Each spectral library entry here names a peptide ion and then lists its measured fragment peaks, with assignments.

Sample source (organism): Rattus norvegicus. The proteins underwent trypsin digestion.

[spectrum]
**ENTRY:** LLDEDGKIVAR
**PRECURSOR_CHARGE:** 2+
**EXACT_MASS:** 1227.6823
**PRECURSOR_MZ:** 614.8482
mass/charge, norm. int., ion
129.066, 29, 
129.102, 94, 
147.112, 32, 
175.119, 28, y1
199.180, 100, a2
212.103, 23, 
227.175, 23, b2
240.098, 67, 
240.133, 25, 
243.133, 54, 
245.077, 23, internal DE
246.155, 22, y2
248.160, 19, 
353.181, 32, 
458.307, 27, y4
482.223, 22, 
501.764, 24, y9++
505.297, 23, 
558.304, 27, y10++
643.425, 65, y6
747.424, 21, 
758.450, 38, y7
887.491, 33, y8
1002.518, 77, y9
ID confidence: 0.99

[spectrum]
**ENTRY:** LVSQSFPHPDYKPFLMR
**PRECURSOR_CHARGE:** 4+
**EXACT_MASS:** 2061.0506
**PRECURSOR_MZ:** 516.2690
mass/charge, norm. int., ion
101.071, 8, imm Q
105.066, 64, 
110.071, 46, imm H
120.081, 28, imm F
129.102, 52, 
136.075, 12, imm Y
159.112, 23, 
166.061, 37, 
175.118, 20, y1
181.060, 20, 
185.164, 100, a2
199.071, 10, 
203.109, 8, 
207.112, 15, internal SF-CO
207.124, 44, internal PH-CO
208.096, 27, 
213.086, 18, internal PD
213.159, 22, b2
216.097, 43, internal SQ
217.133, 11, internal FP-CO
235.107, 10, internal SF
235.118, 91, internal PH
237.123, 16, 
239.091, 19, 
245.128, 11, internal FP
247.070, 10, 
285.119, 15, internal SQS-H2O
303.129, 8, internal SQS
304.162, 9, 
332.185, 9, y5++
376.149, 9, internal PDY
419.243, 8, y3
469.218, 8, internal SFPH
504.245, 8, internal PDYK
566.310, 11, y4
583.803, 16, y9++
652.333, 8, y10++
663.362, 65, y5
954.520, 20, y7
1166.599, 65, y9
ID confidence: 0.99

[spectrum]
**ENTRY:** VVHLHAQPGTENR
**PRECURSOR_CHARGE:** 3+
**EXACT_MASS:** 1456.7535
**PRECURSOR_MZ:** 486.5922
mass/charge, norm. int., ion
101.071, 56, imm Q
110.071, 100, imm H
120.081, 20, 
128.082, 12, 
129.066, 60, 
146.092, 12, 
155.081, 14, internal PG
158.092, 12, y1-NH3
166.061, 11, 
171.149, 64, a2
175.119, 61, y1
178.133, 10, 
181.060, 13, 
209.103, 19, internal HA
223.155, 26, internal HL-CO
237.133, 15, internal VH
238.640, 16, 
243.090, 20, 
244.075, 18, 
251.150, 45, internal HL
272.069, 12, 
279.679, 11, 
289.161, 37, y2
319.150, 10, 
328.161, 10, y6-H2O++
336.202, 32, b3
337.165, 28, y6++
350.182, 15, 
370.197, 30, 
391.192, 34, 
476.699, 28, 
519.251, 10, y4
538.261, 15, 
576.272, 39, y5
595.281, 20, 
673.324, 99, y6
682.313, 52, 
784.355, 12, y7-NH3
872.418, 18, y8
1009.478, 15, y9
ID confidence: 0.99

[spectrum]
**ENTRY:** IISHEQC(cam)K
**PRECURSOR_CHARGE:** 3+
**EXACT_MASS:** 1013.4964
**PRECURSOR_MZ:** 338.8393
mass/charge, norm. int., ion
110.071, 100, imm H
129.102, 72, y1-H2O
130.086, 21, y1-NH3
133.043, 19, imm C(cam)
147.112, 25, y1
167.092, 6, 
173.128, 13, 
175.119, 15, 
195.087, 11, 
197.103, 13, internal SH-CO
199.180, 15, a2
208.071, 11, 
220.905, 13, 
224.967, 11, 
225.098, 56, internal SH
242.978, 9, 
244.954, 10, 
267.108, 14, internal HE
272.171, 11, 
307.143, 31, y2
319.911, 16, 
351.155, 58, y5++
354.140, 16, internal SHE
377.154, 15, 
394.671, 26, y6++
417.190, 12, y3-H2O
418.174, 10, y3-NH3
435.199, 11, y3
441.461, 5, 
546.234, 19, y4-H2O
564.243, 27, y4
788.332, 12, y6
ID confidence: 0.99